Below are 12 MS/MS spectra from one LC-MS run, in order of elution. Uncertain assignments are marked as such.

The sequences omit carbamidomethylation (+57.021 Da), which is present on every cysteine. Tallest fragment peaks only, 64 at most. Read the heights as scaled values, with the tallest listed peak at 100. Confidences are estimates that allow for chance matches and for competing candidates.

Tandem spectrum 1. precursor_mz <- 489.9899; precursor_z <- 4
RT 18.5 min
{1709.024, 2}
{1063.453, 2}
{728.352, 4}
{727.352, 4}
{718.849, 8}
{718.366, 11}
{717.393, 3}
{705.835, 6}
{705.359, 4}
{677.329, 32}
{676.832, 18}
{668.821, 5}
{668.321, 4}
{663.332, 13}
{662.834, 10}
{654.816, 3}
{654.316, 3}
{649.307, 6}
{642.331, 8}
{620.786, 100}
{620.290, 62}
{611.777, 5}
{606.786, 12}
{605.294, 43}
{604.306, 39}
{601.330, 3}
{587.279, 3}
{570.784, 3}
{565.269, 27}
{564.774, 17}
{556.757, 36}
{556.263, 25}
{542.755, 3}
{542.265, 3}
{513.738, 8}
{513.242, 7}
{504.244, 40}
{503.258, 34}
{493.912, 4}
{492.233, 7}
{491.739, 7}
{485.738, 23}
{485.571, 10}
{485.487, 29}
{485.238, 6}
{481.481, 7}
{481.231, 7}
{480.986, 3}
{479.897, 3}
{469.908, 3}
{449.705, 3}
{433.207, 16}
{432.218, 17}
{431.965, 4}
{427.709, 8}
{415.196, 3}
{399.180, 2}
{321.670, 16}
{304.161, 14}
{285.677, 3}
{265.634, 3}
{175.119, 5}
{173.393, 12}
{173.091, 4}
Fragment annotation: 620.290 b10^2+ | 605.294 y5 | 504.244 y4 | 485.487 precursor-H2O^4+ | 556.263 b9^2+ | 485.738 precursor-NH3^4+ | 676.832 b11^2+ | 433.207 y3 | 321.670 b5^2+ | 304.161 y2 | 718.366 y6 | 485.571 b12^3+ 13C | 718.849 b12-NH3^2+ | 642.331 b5 | 491.739 b8^2+ | 485.238 b12^3+ | 649.307 y11-H2O^2+ | 175.119 y1 | 611.777 b10-NH3^2+ | 668.821 b11-NH3^2+ 13C | 173.091 int TA | 727.352 b12^2+ | 668.321 b11-NH3^2+ | 415.196 y3-H2O | 587.279 y5-H2O
Peptide call: VDRRDPNEEQLTAQ(+0.98)ER (prob. 0.55); else VDRRDPN(+0.98)EEQLTAQER (prob. 0.35)
Measured neutral mass: 1955.930 Da

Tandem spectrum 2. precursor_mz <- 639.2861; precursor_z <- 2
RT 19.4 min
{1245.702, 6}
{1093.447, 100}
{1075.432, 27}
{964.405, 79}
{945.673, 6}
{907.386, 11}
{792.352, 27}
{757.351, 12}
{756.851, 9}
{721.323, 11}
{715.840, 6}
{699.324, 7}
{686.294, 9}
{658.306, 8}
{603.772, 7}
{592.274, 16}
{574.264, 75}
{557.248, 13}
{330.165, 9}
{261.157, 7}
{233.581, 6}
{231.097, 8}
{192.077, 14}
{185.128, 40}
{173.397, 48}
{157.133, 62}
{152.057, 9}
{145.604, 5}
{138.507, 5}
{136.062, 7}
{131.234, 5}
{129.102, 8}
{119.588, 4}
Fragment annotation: 1093.447 y9 | 964.405 y8 | 574.264 y4-H2O | 157.133 a2 | 185.128 b2 | 1075.432 y9-H2O | 792.352 y6 | 592.274 y4 | 557.248 b6 | 907.386 y7 | 721.323 y5 | 686.294 b7 | 129.102 y1-H2O | 658.306 a7 | 261.157 y2 | 603.772 y10^2+
Peptide call: ALEGDAEW(+15.99)ENK (prob. 0.75); else something unlisted (prob. 0.25)
Measured neutral mass: 1276.558 Da

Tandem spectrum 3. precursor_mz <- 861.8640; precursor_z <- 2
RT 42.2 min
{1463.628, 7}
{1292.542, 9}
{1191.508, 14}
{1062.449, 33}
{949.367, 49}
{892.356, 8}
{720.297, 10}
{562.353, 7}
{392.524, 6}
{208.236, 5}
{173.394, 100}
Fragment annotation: 949.367 y8 | 1062.449 y9 | 1191.508 y10 | 720.297 y5 | 1292.542 y11 | 892.356 y7
Peptide call: STAGNTQ(+0.98)LGGDDWDQ(+0.98)R (prob. 0.90)
Explained intensity: 50%; Bond coverage: 6 of 15; Measured neutral mass: 1721.713 Da

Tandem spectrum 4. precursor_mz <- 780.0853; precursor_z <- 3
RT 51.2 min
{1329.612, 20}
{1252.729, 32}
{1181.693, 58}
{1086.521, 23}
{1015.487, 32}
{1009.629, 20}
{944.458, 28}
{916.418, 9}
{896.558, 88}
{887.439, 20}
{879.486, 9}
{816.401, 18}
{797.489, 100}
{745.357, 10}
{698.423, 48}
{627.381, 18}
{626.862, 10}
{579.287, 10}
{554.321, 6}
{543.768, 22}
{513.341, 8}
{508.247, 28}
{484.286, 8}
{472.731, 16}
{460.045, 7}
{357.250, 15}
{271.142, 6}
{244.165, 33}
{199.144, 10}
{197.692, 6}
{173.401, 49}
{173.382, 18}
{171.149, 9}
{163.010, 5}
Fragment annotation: 797.489 y8 | 896.558 y9 | 1181.693 y12 | 698.423 y7 | 244.165 y2 | 1252.729 y13 | 1015.487 b12 | 944.458 b11 | 1086.521 b13 | 1329.612 b16 | 1009.629 y10 | 887.439 b10 | 816.401 b9 | 627.381 y6 | 357.250 y3 | 626.862 y13^2+ | 745.357 b8 | 199.144 b2 | 171.149 a2 | 513.341 y5 | 271.142 int NGV
Peptide call: VVGSMAAEAAGAAAN(+0.98)GLVVANGVIPK (prob. 0.95)
Explained intensity: 76%; Bond coverage: 16 of 25; Measured neutral mass: 2337.234 Da

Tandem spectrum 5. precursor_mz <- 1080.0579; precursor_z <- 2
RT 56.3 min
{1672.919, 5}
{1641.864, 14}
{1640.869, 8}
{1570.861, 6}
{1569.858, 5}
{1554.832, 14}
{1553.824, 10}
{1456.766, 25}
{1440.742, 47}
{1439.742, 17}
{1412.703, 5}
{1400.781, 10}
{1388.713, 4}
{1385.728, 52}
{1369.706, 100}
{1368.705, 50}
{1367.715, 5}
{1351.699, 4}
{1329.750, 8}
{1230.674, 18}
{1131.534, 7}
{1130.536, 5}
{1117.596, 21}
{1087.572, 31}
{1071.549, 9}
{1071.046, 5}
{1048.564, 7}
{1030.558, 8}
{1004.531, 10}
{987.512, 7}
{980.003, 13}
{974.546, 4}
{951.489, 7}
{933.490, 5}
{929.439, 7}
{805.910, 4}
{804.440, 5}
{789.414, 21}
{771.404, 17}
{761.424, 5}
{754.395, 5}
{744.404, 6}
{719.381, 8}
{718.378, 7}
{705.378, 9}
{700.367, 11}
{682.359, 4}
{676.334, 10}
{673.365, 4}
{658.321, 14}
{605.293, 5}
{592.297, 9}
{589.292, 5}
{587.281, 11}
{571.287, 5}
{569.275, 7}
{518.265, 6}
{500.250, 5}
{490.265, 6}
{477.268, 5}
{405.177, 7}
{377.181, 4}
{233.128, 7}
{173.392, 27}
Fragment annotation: 1117.596 y13 | 1230.674 y14 | 1400.781 y16 | 1071.549 precursor-NH3^2+ | 1329.750 y15 | 1030.558 y12 | 929.439 b9 | 1071.046 precursor-H2O^2+
Peptide call: MN(+0.98)IQGDVAVISGGASGLGLATAR (prob. 0.40); else MNIQ(+0.98)GDVAVISGGASGLGLATAR (prob. 0.20); else something unlisted (prob. 0.40)
Measured neutral mass: 2158.101 Da

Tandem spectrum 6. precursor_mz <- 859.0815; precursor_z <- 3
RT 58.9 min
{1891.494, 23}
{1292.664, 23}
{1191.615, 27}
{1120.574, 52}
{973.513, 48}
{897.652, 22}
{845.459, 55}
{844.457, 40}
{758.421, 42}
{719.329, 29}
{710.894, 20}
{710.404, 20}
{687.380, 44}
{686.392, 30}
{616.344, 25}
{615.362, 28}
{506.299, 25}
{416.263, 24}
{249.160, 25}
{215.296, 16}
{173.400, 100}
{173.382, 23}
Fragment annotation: 845.459 y9 | 1120.574 y11 | 973.513 y10 | 687.380 y7 | 758.421 y8 | 1191.615 y12 | 616.344 y6 | 249.160 a2 | 416.263 y4 | 1292.664 y13
Peptide call: YISGITSATEEMTAFQSAAAQ(+0.98)AGIR (prob. 0.85); else something unlisted (prob. 0.15)
Explained intensity: 49%; Bond coverage: 9 of 24; Measured neutral mass: 2574.223 Da

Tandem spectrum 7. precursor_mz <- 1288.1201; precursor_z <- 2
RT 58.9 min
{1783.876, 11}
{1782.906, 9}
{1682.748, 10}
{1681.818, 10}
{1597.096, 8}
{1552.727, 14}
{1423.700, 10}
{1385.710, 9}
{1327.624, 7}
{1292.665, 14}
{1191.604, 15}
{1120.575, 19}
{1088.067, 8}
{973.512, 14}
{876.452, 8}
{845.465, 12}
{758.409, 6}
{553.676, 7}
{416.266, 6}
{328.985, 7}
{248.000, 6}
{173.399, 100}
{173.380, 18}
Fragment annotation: 1120.575 y11 | 1191.604 y12 | 1552.727 y15 | 973.512 y10 | 1292.665 y13 | 1681.818 y16 | 1423.700 y14 | 876.452 b9-H2O | 758.409 y8 | 416.266 y4
Peptide call: YISGITSATEEMTAFQSAAAQ(+0.98)AGIR (prob. 0.70); else YISGITSATEEMTAFQ(+0.98)SAAAQAGIR (prob. 0.15); else something unlisted (prob. 0.15)
Measured neutral mass: 2574.226 Da

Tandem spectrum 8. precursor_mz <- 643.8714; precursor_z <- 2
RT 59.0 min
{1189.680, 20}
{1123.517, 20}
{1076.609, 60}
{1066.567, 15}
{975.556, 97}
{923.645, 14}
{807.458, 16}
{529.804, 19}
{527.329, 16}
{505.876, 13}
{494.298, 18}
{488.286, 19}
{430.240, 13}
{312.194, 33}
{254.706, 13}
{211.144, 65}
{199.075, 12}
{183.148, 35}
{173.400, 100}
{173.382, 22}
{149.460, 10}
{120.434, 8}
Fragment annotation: 975.556 y9 | 211.144 b2 | 1076.609 y10 | 183.148 a2 | 312.194 b3 | 1189.680 y11 | 529.804 y10-H2O^2+ | 488.286 y9^2+ | 494.298 y4 | 807.458 y7
Peptide call: PLTPADVVFSLK (prob. 0.90)
Explained intensity: 60%; Bond coverage: 5 of 11; Measured neutral mass: 1285.728 Da

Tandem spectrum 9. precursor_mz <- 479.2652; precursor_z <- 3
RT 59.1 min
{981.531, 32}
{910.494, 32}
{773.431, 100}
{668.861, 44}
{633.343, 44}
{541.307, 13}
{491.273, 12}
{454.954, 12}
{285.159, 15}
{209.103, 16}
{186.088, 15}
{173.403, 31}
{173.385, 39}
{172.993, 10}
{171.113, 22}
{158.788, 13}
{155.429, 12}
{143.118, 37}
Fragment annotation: 773.431 y6 | 668.861 y12^2+ | 633.343 y11^2+ | 143.118 a2 | 981.531 y8 | 910.494 y7 | 171.113 b2 | 209.103 int AH | 186.088 int AN | 285.159 b3 | 491.273 y8^2+
Peptide call: VANAVAHPSIVW(+15.99)R (prob. 0.60); else VANAVAHP(+15.99)SIVWR (prob. 0.15); else something unlisted (prob. 0.25)
Measured neutral mass: 1434.774 Da

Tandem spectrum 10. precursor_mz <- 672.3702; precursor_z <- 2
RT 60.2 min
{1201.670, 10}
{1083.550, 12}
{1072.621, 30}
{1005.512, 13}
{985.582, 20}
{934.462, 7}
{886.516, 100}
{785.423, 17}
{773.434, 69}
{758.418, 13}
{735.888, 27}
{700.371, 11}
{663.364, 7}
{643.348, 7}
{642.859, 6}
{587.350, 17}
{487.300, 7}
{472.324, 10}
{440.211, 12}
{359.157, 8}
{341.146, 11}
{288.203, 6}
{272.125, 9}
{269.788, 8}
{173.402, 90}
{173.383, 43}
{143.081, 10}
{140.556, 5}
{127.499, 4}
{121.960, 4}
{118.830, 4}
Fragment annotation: 886.516 y7 | 773.434 y6 | 1072.621 y9 | 985.582 y8 | 587.350 y5 | 440.211 b5-H2O | 341.146 b4-H2O | 1201.670 y10 | 472.324 y4 | 143.081 b2 | 272.125 b3 | 359.157 b4 | 663.364 precursor-H2O^2+ | 288.203 y2
Peptide call: AAQ(+0.98)SVLWDLALR (prob. 0.99)
Explained intensity: 54%; Bond coverage: 8 of 11; Measured neutral mass: 1342.726 Da

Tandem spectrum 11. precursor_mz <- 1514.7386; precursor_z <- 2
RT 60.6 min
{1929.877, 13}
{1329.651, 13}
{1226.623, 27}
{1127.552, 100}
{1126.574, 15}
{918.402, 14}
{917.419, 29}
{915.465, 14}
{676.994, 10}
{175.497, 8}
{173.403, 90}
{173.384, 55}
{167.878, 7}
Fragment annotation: 1127.552 y9 | 917.419 y7 | 1226.623 y10 | 915.465 b8
Peptide call: SAVNPLWFTDNELTDVVPLPQ(+0.98)QSWDR (prob. 0.30); else SAVNPLWFTDNELTDVVPLPQQ(+0.98)SWDR (prob. 0.25); else something unlisted (prob. 0.45)
Measured neutral mass: 3027.463 Da

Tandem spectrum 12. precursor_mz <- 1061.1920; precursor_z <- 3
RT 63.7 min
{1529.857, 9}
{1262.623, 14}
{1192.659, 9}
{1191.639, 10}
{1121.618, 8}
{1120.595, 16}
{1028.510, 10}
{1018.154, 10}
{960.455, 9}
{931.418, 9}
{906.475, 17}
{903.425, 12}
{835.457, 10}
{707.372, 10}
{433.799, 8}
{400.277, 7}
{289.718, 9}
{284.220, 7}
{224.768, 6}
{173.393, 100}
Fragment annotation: 906.475 y8 | 1120.595 y10 | 903.425 b9 | 707.372 y6 | 1191.639 y11
Peptide call: M(+15.99)NVSN(+0.98)GALVSSLASDDLDLAATLAQEVNAFK (prob. 0.50); else M(+15.99)N(+0.98)VSNGALVSSLASDDLDLAATLAQEVNAFK (prob. 0.10); else something unlisted (prob. 0.40)
Measured neutral mass: 3180.554 Da

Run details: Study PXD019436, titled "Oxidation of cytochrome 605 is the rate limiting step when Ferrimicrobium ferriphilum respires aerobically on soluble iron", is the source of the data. The biological material was derived from Ferrimicrobium acidiphilum DSM 19497. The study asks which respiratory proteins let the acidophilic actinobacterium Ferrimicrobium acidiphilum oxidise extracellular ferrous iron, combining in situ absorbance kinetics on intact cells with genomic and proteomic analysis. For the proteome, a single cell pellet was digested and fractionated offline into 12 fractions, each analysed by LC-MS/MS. The digestion used trypsin. Instrument: Orbitrap Fusion; fragmentation: HCD.